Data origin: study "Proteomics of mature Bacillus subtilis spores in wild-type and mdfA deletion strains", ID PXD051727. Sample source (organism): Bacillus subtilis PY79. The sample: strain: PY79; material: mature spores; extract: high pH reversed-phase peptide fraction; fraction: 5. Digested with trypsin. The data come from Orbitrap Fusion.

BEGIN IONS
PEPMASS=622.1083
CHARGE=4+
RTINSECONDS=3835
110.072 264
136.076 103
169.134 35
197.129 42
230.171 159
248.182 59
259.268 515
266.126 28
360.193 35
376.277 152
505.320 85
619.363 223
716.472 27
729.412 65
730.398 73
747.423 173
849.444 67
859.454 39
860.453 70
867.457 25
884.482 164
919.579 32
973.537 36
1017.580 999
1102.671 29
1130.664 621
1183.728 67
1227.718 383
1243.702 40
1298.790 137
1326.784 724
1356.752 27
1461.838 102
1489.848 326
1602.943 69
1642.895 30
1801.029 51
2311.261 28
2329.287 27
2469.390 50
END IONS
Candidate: [TMT6plex]-QK[TMT6plex]WDIPVYLHQNEK[TMT6plex] (90%)
Mods: a TMT 6/10/11-plex tag on the N-terminus, a TMT 6/10/11-plex tag on K2 and a TMT 6/10/11-plex tag on K14
Mass error: -2.3 ppm
Taxon: Bacillus subtilis
Order not shown by the fragments: Q1-I5, P6-L9
What each peak is:
  110.072 imm(H)
  136.076 imm(Y)
  230.171 cleaved tag
  360.193 int. PVY
  376.277 y(1)
  505.320 y(2)
  619.363 y(3)
  729.412 y(4)-H2O
  730.398 y(4)-NH3
  747.423 y(4)
  867.457 y(5)-NH3
  884.482 y(5)
  1356.752 y(9)